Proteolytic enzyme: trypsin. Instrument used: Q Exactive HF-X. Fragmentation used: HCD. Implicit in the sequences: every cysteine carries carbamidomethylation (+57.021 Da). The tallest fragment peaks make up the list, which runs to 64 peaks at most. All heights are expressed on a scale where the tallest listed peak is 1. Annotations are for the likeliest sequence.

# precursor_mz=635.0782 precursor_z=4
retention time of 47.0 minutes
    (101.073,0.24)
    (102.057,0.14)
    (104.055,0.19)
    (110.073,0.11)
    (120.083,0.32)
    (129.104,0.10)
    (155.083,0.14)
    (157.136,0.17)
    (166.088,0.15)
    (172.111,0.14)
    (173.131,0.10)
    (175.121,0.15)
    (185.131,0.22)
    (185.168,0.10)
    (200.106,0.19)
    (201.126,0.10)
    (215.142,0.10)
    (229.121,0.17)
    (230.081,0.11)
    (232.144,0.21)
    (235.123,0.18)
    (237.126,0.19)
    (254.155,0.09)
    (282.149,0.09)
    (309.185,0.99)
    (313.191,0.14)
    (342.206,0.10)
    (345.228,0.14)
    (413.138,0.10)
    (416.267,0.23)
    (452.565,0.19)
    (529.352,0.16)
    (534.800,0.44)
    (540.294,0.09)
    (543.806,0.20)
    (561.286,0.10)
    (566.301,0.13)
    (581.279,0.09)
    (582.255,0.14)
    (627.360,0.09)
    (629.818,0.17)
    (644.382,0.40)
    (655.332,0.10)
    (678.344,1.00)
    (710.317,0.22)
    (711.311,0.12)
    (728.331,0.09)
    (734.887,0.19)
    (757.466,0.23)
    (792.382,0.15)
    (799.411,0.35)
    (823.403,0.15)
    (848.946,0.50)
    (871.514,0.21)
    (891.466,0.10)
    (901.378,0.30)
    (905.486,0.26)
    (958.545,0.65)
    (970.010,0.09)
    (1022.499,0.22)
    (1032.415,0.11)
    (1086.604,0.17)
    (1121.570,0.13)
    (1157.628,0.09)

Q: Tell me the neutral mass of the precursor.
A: Evaluating 4 × (m/z − 1.00728) gives 2536.284 Da.

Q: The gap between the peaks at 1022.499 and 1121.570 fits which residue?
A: Peak-to-peak difference 99.071; matches valine (V), residue mass 99.068.

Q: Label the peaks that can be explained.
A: 175.121 = y1, 540.294 = y4, 792.382 = y6, 1022.499 = y8, 1121.570 = y9, 561.286 = y9(2+), 629.818 = y10(2+), 678.344 = y11(2+), 452.565 = y11(3+), 734.887 = y12(2+), 799.411 = y13(2+), 848.946 = y14(2+), 566.301 = y14(3+), 905.486 = y15(2+), 970.010 = y16(2+), 200.106 = b2, 728.331 = b7, 282.149 = b3-NH3, 581.279 = b6-H2O, 582.255 = b6-NH3, 710.317 = b7-H2O, 711.311 = b7-NH3, 823.403 = b8-H2O, 101.073 = a1, 172.111 = a2, 201.126 = internal VE-CO, 229.121 = internal VE, 230.081 = internal DN, 235.123 = internal PH, 342.206 = internal EIV, 102.057 = immonium E, 104.055 = immonium M, 110.073 = immonium H

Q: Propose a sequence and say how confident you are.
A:
* QAVDNAEIVELPHVMVHDEVHR	0.99
Probable co-eluting peptide: LAQSNLDLALGR [z=2] - 185.131 = b2, 232.144 = y2, 313.191 = b3, 345.228 = y3, 416.267 = y4, 529.352 = y5, 644.382 = y6, 757.466 = y7, 871.514 = y8, 958.545 = y9, 1086.604 = y10